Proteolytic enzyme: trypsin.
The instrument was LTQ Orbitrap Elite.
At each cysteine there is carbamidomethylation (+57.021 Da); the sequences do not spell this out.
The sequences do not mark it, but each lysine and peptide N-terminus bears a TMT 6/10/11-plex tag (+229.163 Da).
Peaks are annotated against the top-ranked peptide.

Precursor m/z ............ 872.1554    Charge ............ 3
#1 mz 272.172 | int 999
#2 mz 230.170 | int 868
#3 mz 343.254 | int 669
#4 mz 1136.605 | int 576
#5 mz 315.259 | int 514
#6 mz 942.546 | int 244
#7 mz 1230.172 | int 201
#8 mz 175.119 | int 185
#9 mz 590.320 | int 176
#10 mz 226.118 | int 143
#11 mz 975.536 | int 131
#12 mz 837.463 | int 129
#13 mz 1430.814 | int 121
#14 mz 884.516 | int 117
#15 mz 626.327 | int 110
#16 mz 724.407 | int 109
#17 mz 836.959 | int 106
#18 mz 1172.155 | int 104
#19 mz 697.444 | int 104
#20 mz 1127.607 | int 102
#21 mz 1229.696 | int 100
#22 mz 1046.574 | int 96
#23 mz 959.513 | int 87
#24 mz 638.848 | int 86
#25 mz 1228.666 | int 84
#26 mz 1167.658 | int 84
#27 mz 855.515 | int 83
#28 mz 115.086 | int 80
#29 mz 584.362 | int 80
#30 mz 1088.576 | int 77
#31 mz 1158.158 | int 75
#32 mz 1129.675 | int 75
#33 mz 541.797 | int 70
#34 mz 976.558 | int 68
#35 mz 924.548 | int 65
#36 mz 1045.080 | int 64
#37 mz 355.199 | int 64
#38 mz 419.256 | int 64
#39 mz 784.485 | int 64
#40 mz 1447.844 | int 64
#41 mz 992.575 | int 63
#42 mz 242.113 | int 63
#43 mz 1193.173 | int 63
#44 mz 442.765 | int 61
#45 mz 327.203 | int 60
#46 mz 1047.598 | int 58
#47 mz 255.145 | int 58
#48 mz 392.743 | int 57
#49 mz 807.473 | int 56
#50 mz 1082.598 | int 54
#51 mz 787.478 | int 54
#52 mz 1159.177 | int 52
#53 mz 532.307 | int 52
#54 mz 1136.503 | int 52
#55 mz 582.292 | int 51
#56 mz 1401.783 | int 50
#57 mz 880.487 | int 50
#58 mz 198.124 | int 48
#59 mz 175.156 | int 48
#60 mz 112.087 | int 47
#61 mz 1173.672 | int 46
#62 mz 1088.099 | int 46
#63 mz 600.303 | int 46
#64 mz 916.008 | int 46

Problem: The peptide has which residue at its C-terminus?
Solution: Arginine, R.

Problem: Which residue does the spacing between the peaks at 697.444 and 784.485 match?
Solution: The spacing comes out at 87.041. That corresponds to serine (S), residue mass 87.032.

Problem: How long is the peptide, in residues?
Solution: The peptide has 23 residues.

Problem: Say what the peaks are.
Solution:
* 175.119 = y1 +R
* 272.172 = y2 +P
* 626.327 = y5 +PQE
* 992.575 = y8 +PLR
* 532.307 = y9^2 +A
* 724.407 = y13^2
* 836.959 = y15^2 +PQ
* 880.487 = y16^2 +S
* 916.008 = y17^2 +A
* 959.513 = y18^2 +S
* 1088.099 = y21^2 +SGL
* 1136.605 = y22^2 +P
* 343.254 = b1 +L
* 584.362 = b4 +PSG
* 697.444 = b5 +L
* 784.485 = b6 +S
* 855.515 = b7 +A
* 942.546 = b8 +S
* 1167.658 = b10 +PQ
* 1172.155 = b21^2
* 255.145 = y2-NH3
* 975.536 = y8-NH3
* 1046.574 = y9-NH3
* 1127.607 = y22-H2O^2
* 924.548 = b8-H2O
* 315.259 = a1
* 198.124 = int(PQ-CO)
* 226.118 = int(PQ)
* 242.113 = int(PSG)
* 355.199 = int(PSGL)
* 112.087 = imm(R-NH3)
* 230.170 = intact tag
* 837.463 = y15^2 isotope

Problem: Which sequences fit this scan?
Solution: LPSGLSASPQPSSIAPLRPQEPR (very strong)

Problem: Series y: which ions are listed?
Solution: y1, y2, y5, y8, y9, y13, y15, y16, y17, y18, y21 and y22.

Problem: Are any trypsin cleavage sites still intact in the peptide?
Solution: Count: 0.

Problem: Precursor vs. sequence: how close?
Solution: The computed m/z is 872.1553; the error is therefore +0.1 ppm.

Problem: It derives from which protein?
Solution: Pancreas/duodenum homeobox protein 1 (Pdx1, P52947), residues 261 to 283.